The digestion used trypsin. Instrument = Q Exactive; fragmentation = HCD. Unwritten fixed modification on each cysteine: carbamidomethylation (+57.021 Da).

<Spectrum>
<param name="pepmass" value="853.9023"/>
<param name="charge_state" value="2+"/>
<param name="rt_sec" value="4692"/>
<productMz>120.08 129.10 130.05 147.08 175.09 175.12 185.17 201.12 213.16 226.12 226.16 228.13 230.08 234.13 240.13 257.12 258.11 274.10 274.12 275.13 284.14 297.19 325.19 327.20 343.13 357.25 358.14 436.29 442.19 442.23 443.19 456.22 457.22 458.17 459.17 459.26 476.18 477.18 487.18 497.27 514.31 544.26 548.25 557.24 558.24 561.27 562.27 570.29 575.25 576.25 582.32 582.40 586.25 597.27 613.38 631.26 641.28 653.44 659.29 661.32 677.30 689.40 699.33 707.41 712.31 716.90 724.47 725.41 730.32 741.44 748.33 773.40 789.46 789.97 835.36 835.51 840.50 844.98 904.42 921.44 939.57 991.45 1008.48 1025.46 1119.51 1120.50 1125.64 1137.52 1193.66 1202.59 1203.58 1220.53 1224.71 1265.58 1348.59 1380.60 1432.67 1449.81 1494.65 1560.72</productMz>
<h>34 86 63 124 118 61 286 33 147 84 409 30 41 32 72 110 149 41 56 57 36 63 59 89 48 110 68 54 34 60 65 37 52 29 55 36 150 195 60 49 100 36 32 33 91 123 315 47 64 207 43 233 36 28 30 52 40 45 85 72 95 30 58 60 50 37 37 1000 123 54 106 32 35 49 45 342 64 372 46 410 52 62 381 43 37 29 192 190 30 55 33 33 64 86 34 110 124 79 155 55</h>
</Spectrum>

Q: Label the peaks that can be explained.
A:
147.08 y1 +Q
275.13 y2 +Q
661.32 y5 +RTE
921.44 y7 +PY
1008.48 y8 +S
1137.52 y9 +E
1265.58 y10 +Q
1380.60 y11 +D
1494.65 y12 +N
213.16 b2 +VI
327.20 b3 +N
442.23 b4 +D
570.29 b5 +Q
699.33 b6 +E
1202.59 b10
1432.67 b12 +TE
1560.72 b13 +Q
130.05 y1-NH3
257.12 y2-H2O
258.11 y2-NH3
904.42 y7-NH3
991.45 y8-NH3
1119.51 y9-H2O
1120.50 y9-NH3
185.17 a2
358.14 int NDQ
487.18 int NDQE

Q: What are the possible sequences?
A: VINDQESPYRTEQQ
Certainty: very strong, 99%
Probable co-eluting peptide: EKPQVGEVVQVGPGKR [z=2] - y1 175.12, y5 514.31, b5 582.32, y6 613.38, y7 741.44, y8 840.50, y9 939.57, y11 1125.64, y12 1224.71, y14 1449.81